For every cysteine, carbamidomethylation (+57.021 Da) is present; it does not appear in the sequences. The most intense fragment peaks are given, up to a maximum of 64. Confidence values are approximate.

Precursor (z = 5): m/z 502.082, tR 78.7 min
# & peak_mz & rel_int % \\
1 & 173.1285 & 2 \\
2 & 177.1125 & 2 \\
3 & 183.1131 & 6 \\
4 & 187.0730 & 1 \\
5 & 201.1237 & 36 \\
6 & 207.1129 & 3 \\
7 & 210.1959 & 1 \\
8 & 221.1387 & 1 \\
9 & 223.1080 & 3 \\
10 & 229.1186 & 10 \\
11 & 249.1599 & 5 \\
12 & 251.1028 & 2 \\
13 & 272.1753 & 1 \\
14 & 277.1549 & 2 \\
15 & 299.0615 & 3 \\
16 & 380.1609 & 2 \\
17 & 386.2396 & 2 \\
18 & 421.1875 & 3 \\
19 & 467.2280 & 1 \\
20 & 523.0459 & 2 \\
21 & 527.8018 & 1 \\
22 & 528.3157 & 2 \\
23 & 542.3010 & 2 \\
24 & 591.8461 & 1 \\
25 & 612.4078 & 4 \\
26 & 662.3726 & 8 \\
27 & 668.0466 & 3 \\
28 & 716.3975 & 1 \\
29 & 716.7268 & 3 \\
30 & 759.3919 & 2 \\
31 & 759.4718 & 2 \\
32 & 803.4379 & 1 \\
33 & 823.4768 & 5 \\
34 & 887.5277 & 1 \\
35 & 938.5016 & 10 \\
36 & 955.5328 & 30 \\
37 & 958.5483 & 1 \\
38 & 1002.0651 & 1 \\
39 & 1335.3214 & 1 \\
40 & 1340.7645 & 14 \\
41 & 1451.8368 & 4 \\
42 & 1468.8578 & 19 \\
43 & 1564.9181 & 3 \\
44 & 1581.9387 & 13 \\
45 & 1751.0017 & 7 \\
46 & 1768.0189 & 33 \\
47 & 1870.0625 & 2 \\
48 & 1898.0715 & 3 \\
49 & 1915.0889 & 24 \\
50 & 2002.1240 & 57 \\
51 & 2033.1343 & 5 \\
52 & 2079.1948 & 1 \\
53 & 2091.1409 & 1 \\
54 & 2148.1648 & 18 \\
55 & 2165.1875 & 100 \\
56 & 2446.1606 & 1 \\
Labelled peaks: {"y8": 955.5328, "y9^2 +V": 527.8018, "y10^2 +K": 591.8461, "y12 +SA": 1340.7645, "y13 +K": 1468.8578, "y14 +L": 1581.9387, "y15 +W": 1768.0189, "y16 +F": 1915.0889, "y17 +S": 2002.1240, "y17^3": 668.0466, "y18 +Y": 2165.1875, "b2 +LD": 229.1186, "y2-NH3": 187.0730, "y8-NH3": 938.5016, "y12-NH3^2": 662.3726, "y13-NH3": 1451.8368, "y14-NH3": 1564.9181, "y15-NH3": 1751.0017, "y16-NH3": 1898.0715, "y18-NH3": 2148.1648, "a2": 201.1237, "internal-YS-CO": 223.1080, "internal-IY-CO": 249.1599, "internal-YS": 251.1028, "internal-IY": 277.1549, "internal-SAKV": 386.2396, "internal-SFW": 421.1875}
Proposed sequence: LDIYSFWLKSAKVPERKLQAN
Chance of being right: 99%
Not ruled out: -
Modifications: none | Chemical formula: C117H184N30O31 | Intensity explained: 87% | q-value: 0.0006 | Protein: Nucleolar and coiled-body phosphoprotein 1 (NOLC1, Q14978) | Residues: 51-71 | Species: Homo sapiens | Precursor neutral mass: 2505.374 Da | Order not fixed by the main ion series: L1-D2, S10-A11, P14-N21

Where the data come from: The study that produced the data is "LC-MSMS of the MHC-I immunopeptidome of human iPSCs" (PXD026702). Source species: Homo sapiens. Recorded for this sample: strain: Fibro-iPSC; material: cells; treatment: untreated; extract: MHC class I immunoprecipitation (W6/32). A protease was not used on the sample before the peptides were measured. MS used: Q Exactive HF.